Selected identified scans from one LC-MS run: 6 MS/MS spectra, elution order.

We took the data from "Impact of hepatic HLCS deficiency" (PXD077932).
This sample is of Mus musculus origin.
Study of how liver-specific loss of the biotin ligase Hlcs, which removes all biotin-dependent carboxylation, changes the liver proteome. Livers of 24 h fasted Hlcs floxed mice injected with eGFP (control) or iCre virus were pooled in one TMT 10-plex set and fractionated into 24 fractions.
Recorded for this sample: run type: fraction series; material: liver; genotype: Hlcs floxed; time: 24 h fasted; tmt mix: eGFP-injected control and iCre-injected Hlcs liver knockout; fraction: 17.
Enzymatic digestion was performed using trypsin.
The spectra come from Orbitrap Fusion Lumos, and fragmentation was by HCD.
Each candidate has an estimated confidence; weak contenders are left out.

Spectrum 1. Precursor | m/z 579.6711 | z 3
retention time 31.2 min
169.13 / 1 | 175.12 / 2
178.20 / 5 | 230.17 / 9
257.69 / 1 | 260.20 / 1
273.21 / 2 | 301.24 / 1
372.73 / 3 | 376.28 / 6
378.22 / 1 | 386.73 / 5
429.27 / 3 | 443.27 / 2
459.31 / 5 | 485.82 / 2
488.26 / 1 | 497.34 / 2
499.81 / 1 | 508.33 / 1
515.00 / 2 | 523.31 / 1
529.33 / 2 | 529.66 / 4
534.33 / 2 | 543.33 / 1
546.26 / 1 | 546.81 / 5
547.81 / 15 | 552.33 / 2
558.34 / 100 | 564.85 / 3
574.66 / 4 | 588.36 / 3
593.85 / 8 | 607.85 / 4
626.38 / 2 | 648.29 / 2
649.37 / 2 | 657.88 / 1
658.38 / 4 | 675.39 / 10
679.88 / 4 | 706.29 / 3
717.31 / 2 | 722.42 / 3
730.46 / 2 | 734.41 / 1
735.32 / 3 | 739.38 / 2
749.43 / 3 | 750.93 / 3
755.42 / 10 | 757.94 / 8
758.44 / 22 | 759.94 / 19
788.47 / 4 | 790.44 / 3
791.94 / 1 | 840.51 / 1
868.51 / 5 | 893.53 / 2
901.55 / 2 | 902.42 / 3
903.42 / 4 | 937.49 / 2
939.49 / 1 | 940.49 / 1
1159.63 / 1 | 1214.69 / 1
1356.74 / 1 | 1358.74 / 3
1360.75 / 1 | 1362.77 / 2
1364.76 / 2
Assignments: 376.28 is y1, 523.31 is y2, 739.38 is y4, 257.69 is b2++, 386.73 is b4++, 443.27 is b5++, 499.81 is b6++, 543.33 is b7++, 1214.69 is b8, 607.85 is b8++, 459.31 is y2-CH4SO, 588.36 is y3-CH4SO, 675.39 is y4-CH4SO, 788.47 is y5-CH4SO, 901.55 is y6-CH4SO, 497.34 is b2-NH3, 626.38 is b3-NH3, 755.42 is b4-NH3, 378.22 is b4-NH3++, 868.51 is b5-NH3, 534.33 is b7-H2O++, 558.34 is precursor-CH4SO+++, 230.17 is cleaved tag
Proposed peptides:
  [TMT6plex]-KREEILSEM[Oxidation]K[TMT6plex]	90%
Monoisotopic mass: 1735.9908 Da
Cleavages seen: 7 of 9
Stretches of unproven order: K1-R2

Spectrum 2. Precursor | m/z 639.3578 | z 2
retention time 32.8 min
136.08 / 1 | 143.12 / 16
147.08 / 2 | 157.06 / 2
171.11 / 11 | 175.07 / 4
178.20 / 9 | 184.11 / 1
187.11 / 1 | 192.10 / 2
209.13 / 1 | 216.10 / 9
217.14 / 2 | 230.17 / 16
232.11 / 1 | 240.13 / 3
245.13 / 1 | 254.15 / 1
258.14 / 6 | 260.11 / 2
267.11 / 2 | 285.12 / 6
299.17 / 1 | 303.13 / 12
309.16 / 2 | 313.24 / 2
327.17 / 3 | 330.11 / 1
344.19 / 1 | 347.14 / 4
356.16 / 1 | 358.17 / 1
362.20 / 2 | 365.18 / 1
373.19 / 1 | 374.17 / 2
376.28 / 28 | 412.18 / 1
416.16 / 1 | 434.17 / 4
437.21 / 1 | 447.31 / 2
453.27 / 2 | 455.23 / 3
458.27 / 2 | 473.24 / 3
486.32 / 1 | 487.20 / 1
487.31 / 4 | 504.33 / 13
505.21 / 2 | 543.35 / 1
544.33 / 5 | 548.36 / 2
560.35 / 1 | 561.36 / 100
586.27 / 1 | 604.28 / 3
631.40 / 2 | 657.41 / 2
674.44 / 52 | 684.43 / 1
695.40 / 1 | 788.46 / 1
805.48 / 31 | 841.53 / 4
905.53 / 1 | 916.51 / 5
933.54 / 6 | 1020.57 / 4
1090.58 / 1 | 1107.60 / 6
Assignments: 376.28 is y1, 504.33 is y2, 561.36 is y3, 674.44 is y4, 805.48 is y5, 933.54 is y6, 1020.57 is y7, 1107.60 is y8, 171.11 is b2, 258.14 is b3, 473.24 is b5, 604.28 is b6, 486.32 is y2-H2O, 487.31 is y2-NH3, 543.35 is y3-H2O, 544.33 is y3-NH3, 657.41 is y4-NH3, 788.46 is y5-NH3, 916.51 is y6-NH3, 1090.58 is y8-NH3, 240.13 is b3-H2O, 327.17 is b4-H2O, 455.23 is b5-H2O, 586.27 is b6-H2O, 143.12 is a2, 147.08 is int. SS-CO, 157.06 is int. SS-H2O, 175.07 is int. SS, 187.11 is int. VS, 216.10 is int. SQ, 217.14 is int. MI-CO, 232.11 is int. QM-CO, 245.13 is int. MI, 260.11 is int. QM, 285.12 is int. SSQ-H2O, 299.17 is int. IGQ, 303.13 is int. SSQ, 347.14 is int. SQM, 373.19 is int. QMI, 434.17 is int. SSQM, 230.17 is cleaved tag
Proposed peptides:
  AVSSQMIGQK[TMT6plex]	99%
Monoisotopic mass: 1276.7012 Da
Cleavages seen: 8 of 9
Stretches of unproven order: A1-V2

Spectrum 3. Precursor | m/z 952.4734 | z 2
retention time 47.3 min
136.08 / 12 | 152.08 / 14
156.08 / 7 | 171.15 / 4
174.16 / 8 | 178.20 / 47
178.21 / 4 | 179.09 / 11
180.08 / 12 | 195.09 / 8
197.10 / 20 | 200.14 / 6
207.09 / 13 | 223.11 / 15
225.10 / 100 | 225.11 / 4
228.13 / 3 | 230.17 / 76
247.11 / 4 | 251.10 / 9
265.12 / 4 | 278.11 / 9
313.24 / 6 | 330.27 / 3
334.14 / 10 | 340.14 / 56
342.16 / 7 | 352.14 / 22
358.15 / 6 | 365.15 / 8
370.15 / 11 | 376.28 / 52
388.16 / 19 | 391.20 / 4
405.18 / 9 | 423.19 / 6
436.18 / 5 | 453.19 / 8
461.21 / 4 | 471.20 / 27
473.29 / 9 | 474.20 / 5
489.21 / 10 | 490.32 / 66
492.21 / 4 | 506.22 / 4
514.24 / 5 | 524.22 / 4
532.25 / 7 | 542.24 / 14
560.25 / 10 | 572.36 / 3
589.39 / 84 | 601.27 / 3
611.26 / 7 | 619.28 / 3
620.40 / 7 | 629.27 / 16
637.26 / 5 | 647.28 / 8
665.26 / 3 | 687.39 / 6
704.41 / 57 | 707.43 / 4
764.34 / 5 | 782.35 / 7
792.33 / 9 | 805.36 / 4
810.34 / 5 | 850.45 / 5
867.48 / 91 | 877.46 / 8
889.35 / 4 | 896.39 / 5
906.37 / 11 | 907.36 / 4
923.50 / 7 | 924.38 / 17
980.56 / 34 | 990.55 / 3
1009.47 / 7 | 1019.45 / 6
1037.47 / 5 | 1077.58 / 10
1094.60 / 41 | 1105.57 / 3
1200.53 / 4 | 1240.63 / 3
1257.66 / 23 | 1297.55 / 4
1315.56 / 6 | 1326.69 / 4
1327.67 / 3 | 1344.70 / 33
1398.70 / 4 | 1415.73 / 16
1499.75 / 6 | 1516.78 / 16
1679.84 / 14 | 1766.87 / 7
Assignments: 376.28 is y1, 490.32 is y2, 589.39 is y3, 704.41 is y4, 867.48 is y5, 980.56 is y6, 1094.60 is y7, 1257.66 is y8, 1344.70 is y9, 1415.73 is y10, 1516.78 is y11, 1679.84 is y12, 1766.87 is y13, 225.10 is b2, 388.16 is b3, 489.21 is b4, 560.25 is b5, 647.28 is b6, 810.34 is b7, 924.38 is b8, 1037.47 is b9, 1200.53 is b10, 1315.56 is b11, 473.29 is y2-NH3, 572.36 is y3-NH3, 687.39 is y4-NH3, 850.45 is y5-NH3, 1077.58 is y7-NH3, 1240.63 is y8-NH3, 1326.69 is y9-H2O, 1327.67 is y9-NH3, 1398.70 is y10-NH3, 1499.75 is y11-NH3, 207.09 is b2-H2O, 370.15 is b3-H2O, 471.20 is b4-H2O, 542.24 is b5-H2O, 629.27 is b6-H2O, 792.33 is b7-H2O, 906.37 is b8-H2O, 907.36 is b8-NH3, 1019.45 is b9-H2O, 1297.55 is b11-H2O, 197.10 is a2, 461.21 is a4, 532.25 is a5, 619.28 is a6, 782.35 is a7, 896.39 is a8, 1009.47 is a9, 200.14 is int. NI-CO, 223.11 is int. SY-CO, 228.13 is int. NI, 247.11 is int. YT-H2O, 251.10 is int. SY, 265.12 is int. YT, 278.11 is int. YN, 365.15 is int. SYN, 391.20 is int. YNI, 423.19 is int. SYTA, 436.18 is int. ASYN, 492.21 is int. YDVN, 506.22 is int. NIYD, 136.08 is imm Y, 230.17 is cleaved tag
Proposed peptides:
  HSYTASYNIYDVNK[TMT6plex]	99%
Monoisotopic mass: 1902.9315 Da
Cleavages seen: 13 of 13
Stretches of unproven order: none

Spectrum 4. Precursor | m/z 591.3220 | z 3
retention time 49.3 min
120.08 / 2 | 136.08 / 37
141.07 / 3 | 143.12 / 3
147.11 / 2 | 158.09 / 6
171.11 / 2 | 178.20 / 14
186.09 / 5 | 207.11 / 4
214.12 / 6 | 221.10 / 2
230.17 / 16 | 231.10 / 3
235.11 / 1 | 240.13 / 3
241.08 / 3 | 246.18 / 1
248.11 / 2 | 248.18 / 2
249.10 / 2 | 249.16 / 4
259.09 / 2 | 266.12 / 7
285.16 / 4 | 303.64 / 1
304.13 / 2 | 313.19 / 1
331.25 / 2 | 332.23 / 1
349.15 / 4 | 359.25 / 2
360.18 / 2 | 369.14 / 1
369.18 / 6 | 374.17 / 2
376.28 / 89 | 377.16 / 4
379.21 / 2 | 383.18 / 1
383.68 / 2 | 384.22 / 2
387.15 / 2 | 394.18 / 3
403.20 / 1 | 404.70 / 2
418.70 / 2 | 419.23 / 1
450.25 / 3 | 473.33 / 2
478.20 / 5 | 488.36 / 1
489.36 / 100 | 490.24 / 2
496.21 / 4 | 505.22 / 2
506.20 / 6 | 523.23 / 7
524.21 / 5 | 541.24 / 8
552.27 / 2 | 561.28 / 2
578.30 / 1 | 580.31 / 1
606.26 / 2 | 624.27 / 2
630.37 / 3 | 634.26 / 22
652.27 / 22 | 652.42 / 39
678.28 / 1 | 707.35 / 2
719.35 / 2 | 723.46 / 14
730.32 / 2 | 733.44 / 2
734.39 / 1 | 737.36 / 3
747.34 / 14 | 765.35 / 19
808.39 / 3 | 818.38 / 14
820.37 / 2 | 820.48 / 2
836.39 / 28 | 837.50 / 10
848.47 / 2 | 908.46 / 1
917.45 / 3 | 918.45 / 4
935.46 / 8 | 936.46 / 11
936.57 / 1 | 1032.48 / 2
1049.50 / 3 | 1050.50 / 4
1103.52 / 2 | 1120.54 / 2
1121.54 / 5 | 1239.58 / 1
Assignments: 376.28 is y1, 489.36 is y2, 652.42 is y3, 723.46 is y4, 837.50 is y5, 936.57 is y6, 259.09 is b2, 387.15 is b3, 524.21 is b4, 652.27 is b5, 765.35 is b6, 383.18 is b6++, 836.39 is b7, 418.70 is b7++, 935.46 is b8, 1049.50 is b9, 1120.54 is b10, 359.25 is y1-NH3, 820.48 is y5-NH3, 241.08 is b2-H2O, 369.14 is b3-H2O, 506.20 is b4-H2O, 634.26 is b5-H2O, 747.34 is b6-H2O, 374.17 is b6-H2O++, 818.38 is b7-H2O, 917.45 is b8-H2O, 231.10 is a2, 496.21 is a4, 624.27 is a5, 737.36 is a6, 808.39 is a7, 143.12 is int. AV-CO, 158.09 is int. NA-CO, 171.11 is int. AV, 186.09 is int. NA, 207.11 is int. AY-CO, 214.12 is int. VN, 235.11 is int. AY, 266.12 is int. QH, 285.16 is int. AVN, 313.19 is int. QLA, 349.15 is int. NAY, 379.21 is int. HQL, 394.18 is int. QHQ, 450.25 is int. HQLA, 523.23 is int. EQHQ, 136.08 is imm Y, 230.17 is cleaved tag
Proposed peptides:
  EEQHQLAVNAYLK[TMT6plex]	99%
Monoisotopic mass: 1770.9467 Da
Cleavages seen: 11 of 12
Stretches of unproven order: none

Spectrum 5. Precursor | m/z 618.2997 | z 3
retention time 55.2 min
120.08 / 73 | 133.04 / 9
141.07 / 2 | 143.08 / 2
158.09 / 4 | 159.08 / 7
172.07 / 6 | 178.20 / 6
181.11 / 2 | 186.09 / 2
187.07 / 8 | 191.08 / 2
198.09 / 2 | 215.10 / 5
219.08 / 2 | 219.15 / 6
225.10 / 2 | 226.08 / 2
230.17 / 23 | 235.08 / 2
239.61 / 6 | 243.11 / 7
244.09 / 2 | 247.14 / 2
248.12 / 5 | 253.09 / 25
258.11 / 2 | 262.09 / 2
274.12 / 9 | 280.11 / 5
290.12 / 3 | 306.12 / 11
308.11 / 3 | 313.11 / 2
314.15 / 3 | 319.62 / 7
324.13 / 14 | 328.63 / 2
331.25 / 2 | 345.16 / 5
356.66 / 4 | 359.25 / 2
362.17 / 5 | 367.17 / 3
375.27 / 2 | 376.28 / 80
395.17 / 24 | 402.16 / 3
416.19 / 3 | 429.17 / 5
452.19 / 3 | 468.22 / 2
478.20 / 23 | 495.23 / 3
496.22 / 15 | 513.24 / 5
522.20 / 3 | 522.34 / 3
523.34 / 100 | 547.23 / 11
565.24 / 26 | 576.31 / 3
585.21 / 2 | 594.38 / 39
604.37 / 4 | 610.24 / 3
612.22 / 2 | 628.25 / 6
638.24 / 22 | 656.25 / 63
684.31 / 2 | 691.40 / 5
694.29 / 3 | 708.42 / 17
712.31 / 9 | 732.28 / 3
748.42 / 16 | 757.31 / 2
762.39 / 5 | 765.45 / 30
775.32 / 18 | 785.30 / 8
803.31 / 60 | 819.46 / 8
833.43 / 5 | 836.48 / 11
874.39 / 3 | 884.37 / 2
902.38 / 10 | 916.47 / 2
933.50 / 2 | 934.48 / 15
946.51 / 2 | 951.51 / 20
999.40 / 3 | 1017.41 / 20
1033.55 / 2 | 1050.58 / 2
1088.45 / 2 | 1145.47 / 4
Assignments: 376.28 is y1, 523.34 is y2, 594.38 is y3, 708.42 is y4, 765.45 is y5, 836.48 is y6, 951.51 is y7, 1050.58 is y8, 253.09 is b2, 324.13 is b3, 395.17 is b4, 198.09 is b4++, 496.22 is b5, 656.25 is b6, 328.63 is b6++, 803.31 is b7, 402.16 is b7++, 902.38 is b8, 1017.41 is b9, 1088.45 is b10, 1145.47 is b11, 359.25 is y1-NH3, 691.40 is y4-NH3, 748.42 is y5-NH3, 819.46 is y6-NH3, 933.50 is y7-H2O, 934.48 is y7-NH3, 1033.55 is y8-NH3, 235.08 is b2-H2O, 306.12 is b3-H2O, 478.20 is b5-H2O, 239.61 is b5-H2O++, 638.24 is b6-H2O, 319.62 is b6-H2O++, 785.30 is b7-H2O, 884.37 is b8-H2O, 999.40 is b9-H2O, 225.10 is a2, 367.17 is a4, 468.22 is a5, 628.25 is a6, 775.32 is a7, 874.39 is a8, 143.08 is int. AA, 158.09 is int. NA-CO, 159.08 is int. DA-CO, 172.07 is int. GN, 186.09 is int. NA, 187.07 is int. DA, 215.10 is int. VD, 219.15 is int. FV-CO, 243.11 is int. AGN, 244.09 is int. DAG, 247.14 is int. FV, 258.11 is int. DAA, 262.09 is int. TC[Carbamidomethyl], 280.11 is int. C[Carbamidomethyl]F-CO, 308.11 is int. C[Carbamidomethyl]F, 314.15 is int. AGNA, 362.17 is int. FVD, 522.20 is int. C[Carbamidomethyl]FVD, 120.08 is imm F, 133.04 is imm C(cam), 230.17 is cleaved tag
Proposed peptides:
  HDAATC[Carbamidomethyl]FVDAGNAFK[TMT6plex]	99%
Monoisotopic mass: 1851.8777 Da
Cleavages seen: 13 of 14
Stretches of unproven order: H1-D2

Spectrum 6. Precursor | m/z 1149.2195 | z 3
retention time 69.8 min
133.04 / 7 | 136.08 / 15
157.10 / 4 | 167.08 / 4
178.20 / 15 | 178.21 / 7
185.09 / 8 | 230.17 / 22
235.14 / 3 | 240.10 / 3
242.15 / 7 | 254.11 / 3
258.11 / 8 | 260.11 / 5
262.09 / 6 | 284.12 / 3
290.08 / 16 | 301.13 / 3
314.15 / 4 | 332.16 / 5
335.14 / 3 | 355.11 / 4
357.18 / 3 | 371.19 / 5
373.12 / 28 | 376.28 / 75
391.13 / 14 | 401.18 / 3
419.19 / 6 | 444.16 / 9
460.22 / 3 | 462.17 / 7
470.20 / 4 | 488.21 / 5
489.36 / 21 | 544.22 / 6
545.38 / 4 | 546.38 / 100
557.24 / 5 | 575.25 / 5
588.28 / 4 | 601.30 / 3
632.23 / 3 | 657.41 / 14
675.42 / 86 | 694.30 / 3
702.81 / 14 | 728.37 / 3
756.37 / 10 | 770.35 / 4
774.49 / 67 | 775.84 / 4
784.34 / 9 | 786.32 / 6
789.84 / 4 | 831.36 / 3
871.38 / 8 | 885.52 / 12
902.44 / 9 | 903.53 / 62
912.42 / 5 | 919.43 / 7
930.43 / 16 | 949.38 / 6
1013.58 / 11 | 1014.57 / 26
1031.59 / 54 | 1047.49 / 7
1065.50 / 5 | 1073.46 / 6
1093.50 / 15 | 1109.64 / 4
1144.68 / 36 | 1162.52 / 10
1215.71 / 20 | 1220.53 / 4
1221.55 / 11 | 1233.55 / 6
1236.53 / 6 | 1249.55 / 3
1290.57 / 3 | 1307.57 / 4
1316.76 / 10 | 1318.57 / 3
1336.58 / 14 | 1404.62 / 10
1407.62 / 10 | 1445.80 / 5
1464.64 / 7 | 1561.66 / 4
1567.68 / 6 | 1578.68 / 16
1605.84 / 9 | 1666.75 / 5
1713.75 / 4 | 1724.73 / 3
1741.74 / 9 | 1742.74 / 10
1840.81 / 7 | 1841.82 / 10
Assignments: 376.28 is y1, 489.36 is y2, 546.38 is y3, 675.42 is y4, 774.49 is y5, 903.53 is y6, 1031.59 is y7, 1144.68 is y8, 1215.71 is y9, 1316.76 is y10, 1445.80 is y11, 1605.84 is y12, 930.43 is b9, 1093.50 is b10, 1221.55 is b11, 1336.58 is b12, 1407.62 is b13, 1464.64 is b14, 1578.68 is b15, 789.84 is b15++, 1741.74 is b16, 871.38 is b16++, 1840.81 is b17, 657.41 is y4-H2O, 885.52 is y6-H2O, 1013.58 is y7-H2O, 1014.57 is y7-NH3, 254.11 is b3-H2O, 488.21 is b5-H2O, 575.25 is b6-H2O, 912.42 is b9-H2O, 1318.57 is b12-H2O, 1561.66 is b15-NH3, 1724.73 is b16-NH3, 902.44 is a9, 1065.50 is a10, 1713.75 is a16, 157.10 is int. SP-CO, 167.08 is int. SP-H2O, 185.09 is int. SP, 240.10 is int. QE-H2O, 242.15 is int. LQ, 258.11 is int. QE, 260.11 is int. VC[Carbamidomethyl], 262.09 is int. C[Carbamidomethyl]E-CO, 290.08 is int. C[Carbamidomethyl]E, 301.13 is int. HY, 314.15 is int. PSF-H2O, 332.16 is int. PSF, 335.14 is int. GNY, 357.18 is int. QEV, 371.19 is int. LQE, 373.12 is int. C[Carbamidomethyl]ET-H2O, 391.13 is int. C[Carbamidomethyl]ET, 419.19 is int. SPSF, 462.17 is int. C[Carbamidomethyl]ETA, 544.22 is int. HYQD, 133.04 is imm C(cam), 136.08 is imm Y, 230.17 is cleaved tag, 1742.74 is b16 iso1, 1841.82 is b17 iso1
Proposed peptides:
  SSPSFSSLHYQDAGNYVC[Carbamidomethyl]ETALQEVEGLK[TMT6plex]	95%
Monoisotopic mass: 3444.6347 Da
Cleavages seen: 20 of 28
Stretches of unproven order: S1-H9